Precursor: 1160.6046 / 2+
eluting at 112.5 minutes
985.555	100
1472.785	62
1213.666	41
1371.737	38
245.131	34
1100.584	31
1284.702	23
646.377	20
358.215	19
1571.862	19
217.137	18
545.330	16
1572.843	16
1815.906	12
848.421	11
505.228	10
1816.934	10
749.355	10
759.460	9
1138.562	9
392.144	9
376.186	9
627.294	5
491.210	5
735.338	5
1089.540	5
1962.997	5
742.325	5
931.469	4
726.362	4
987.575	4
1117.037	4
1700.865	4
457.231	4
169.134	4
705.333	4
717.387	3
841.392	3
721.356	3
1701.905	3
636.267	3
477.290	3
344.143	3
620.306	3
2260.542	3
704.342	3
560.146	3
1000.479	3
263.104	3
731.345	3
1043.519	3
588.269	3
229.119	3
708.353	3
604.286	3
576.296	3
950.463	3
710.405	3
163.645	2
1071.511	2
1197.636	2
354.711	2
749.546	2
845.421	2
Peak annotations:
* 545.33 = y5
* 646.38 = y6
* 759.46 = y7
* 985.56 = y9
* 1100.58 = y10
* 1213.67 = y11
* 1284.70 = y12
* 1371.74 = y13
* 1472.79 = y14
* 1571.86 = y15
* 1815.91 = y17
* 1963.00 = y18
* 245.13 = b2
* 358.22 = b3
* 620.31 = b5
* 749.36 = b6
* 848.42 = b7
* 731.35 = b6-H2O
* 931.47 = b8-H2O
* 1089.54 = b10-H2O
* 217.14 = a2
* 721.36 = a6
* 229.12 = internal-EV
* 263.10 = internal-FD
* 344.14 = internal-DEV
* 376.19 = internal-LFD
* 392.14 = internal-FDE
* 491.21 = internal-FDEV
* 505.23 = internal-LFDE
* 627.29 = internal-PELTGE
ID: LMLFDEVTSALDPELTGEVLK - very strong, 99%
Mods: none
Calculated mass: 2319.1920 Da
Cleavages seen: 14 of 20
Protein match: Amino acid ABC transporter ATP-binding protein, PAAT family (Pden_4926, A1BBU2)
Protein positions: 162-182
Organism: Paracoccus denitrificans
Observed mass: 2319.195 Da
Order not fixed by the main ion series: L1-M2, P13-E14, G17-K21

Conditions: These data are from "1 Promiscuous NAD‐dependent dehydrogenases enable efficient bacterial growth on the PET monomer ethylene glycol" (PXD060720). The sample derives from Paracoccus denitrificans SD1. Sample conditions: material: cells. Protease: trypsin. The peptide ions were fragmented by HCD; the mass spectrometer was Orbitrap Exploris 480.